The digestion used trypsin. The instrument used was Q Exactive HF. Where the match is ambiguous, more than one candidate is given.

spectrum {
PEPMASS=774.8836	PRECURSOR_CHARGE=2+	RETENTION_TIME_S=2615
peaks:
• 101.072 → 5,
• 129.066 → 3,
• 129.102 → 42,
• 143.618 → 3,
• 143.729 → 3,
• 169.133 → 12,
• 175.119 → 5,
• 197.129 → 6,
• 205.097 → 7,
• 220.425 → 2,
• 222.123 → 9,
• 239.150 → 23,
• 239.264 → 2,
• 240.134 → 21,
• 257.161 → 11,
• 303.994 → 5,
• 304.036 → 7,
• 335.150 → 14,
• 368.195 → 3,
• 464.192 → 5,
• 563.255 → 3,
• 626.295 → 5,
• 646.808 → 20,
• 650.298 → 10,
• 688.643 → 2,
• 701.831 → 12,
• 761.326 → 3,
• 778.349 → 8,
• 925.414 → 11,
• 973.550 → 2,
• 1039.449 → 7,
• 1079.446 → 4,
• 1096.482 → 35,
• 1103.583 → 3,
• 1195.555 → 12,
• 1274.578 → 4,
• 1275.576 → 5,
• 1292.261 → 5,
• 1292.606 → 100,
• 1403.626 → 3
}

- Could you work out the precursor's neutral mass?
  1547.753 Da [(m/z − 1.00728) × 2].

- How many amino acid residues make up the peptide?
  Peptide length = 13 residues.

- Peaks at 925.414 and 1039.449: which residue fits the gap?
  gap=114.035; residue=asparagine (N); residue mass=114.043

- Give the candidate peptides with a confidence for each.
  - KQPVGNFQSVEC(cam)R (firm)

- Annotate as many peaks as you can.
  immonium Q (101.072), internal PV-CO (169.133), y1 (175.119), internal PV (197.129), b2-H2O (239.150), b2-NH3 (240.134), b2 (257.161), y2 (335.150), internal PVGN (368.195), y3 (464.192), y4 (563.255), y11++ (646.808), y5 (650.298), y12-H2O++ (701.831), y6-NH3 (761.326), y6 (778.349), y7 (925.414), y8 (1039.449), y9-NH3 (1079.446), y9 (1096.482), y10 (1195.555), y11-H2O (1274.578), y11-NH3 (1275.576), y11 (1292.606), y12-NH3 (1403.626)

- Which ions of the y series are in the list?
  y1, y2, y3, y4, y5, y6, y7, y8, y9, y10 and y11.

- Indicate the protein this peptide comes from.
  Lipoprotein (HCBAA847_1293, A0AAI8MN21), residues 27 to 39.

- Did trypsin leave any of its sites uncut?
  The chain stayed uncut after K1, which makes 1.

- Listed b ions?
  b2.